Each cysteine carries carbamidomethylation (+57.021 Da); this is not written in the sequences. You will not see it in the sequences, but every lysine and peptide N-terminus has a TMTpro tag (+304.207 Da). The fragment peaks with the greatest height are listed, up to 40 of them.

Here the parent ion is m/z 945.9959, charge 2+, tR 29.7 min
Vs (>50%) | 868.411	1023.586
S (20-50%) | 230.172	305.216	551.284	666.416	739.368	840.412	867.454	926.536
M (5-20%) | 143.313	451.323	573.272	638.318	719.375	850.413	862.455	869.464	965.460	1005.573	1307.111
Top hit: MDSTEPPYSQK (0.99)
Modified residues: only the fixed ones; Elemental formula: C70[13C]14H133N15[15N]4O27S; Error: +4.4 ppm; Explained intensity: 77%
Explained peaks: 451.323 y1, 666.416 y3, 926.536 y5, 1023.586 y6, 551.284 b2, 638.318 b3, 739.368 b4, 868.411 b5, 965.460 b6, 1005.573 y6-H2O, 719.375 y10-H2O++, 840.412 a5, 573.272 int. PPYSQ, 305.216 whole tag

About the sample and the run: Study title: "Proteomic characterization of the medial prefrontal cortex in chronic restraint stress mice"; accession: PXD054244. Taxon: Mus musculus. Experimental condition: material: medial prefrontal cortex. The proteins underwent trypsin digestion. For these measurements the instrument was Orbitrap Fusion Lumos.